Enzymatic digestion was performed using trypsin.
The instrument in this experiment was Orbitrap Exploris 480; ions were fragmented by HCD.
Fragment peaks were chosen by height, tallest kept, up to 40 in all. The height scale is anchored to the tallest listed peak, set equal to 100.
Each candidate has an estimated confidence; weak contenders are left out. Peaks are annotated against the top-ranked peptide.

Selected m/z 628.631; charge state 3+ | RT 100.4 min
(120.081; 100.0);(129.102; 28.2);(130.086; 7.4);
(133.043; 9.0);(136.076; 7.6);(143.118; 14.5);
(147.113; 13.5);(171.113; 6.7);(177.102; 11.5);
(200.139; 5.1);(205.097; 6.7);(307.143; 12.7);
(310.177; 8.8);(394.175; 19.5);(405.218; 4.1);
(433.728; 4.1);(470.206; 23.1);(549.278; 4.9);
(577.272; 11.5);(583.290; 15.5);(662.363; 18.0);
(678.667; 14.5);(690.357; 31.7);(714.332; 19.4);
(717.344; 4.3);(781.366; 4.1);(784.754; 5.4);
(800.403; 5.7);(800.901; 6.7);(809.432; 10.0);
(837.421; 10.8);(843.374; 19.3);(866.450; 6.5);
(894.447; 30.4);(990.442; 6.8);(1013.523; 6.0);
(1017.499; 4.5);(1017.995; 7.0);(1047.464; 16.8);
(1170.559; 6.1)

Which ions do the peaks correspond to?
| m/z | ion |
|---|---|
| 147.113 | y1 |
| 310.177 | y2 |
| 470.206 | y3 |
| 583.290 | y4 |
| 714.332 | y5 |
| 843.374 | y6 |
| 990.442 | y7 |
| 1047.464 | y8 |
| 577.272 | b5 |
| 690.357 | b6 |
| 837.421 | b7 |
| 894.447 | b8 |
| 1170.559 | b10 |
| 129.102 | y1-H2O |
| 130.086 | y1-NH3 |
| 549.278 | a5 |
| 662.363 | a6 |
| 809.432 | a7 |
| 866.450 | a8 |
| 177.102 | int. FG-CO |
| 205.097 | int. FG |
| 120.081 | imm(F) |
| 133.043 | imm(C(cam)) |
| 136.076 | imm(Y) |

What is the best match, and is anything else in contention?
* YREGALFGFEMLC[Carbamidomethyl]YK (0.99)

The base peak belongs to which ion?
mz=120.081; ion=imm(F); description=the immonium ion of phenylalanine

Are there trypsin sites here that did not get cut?
1, after R2.

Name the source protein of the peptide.
EIF-2-alpha kinase activator GCN1 (LOC113504678, A0A7E5WRW0), residues 1498 to 1512.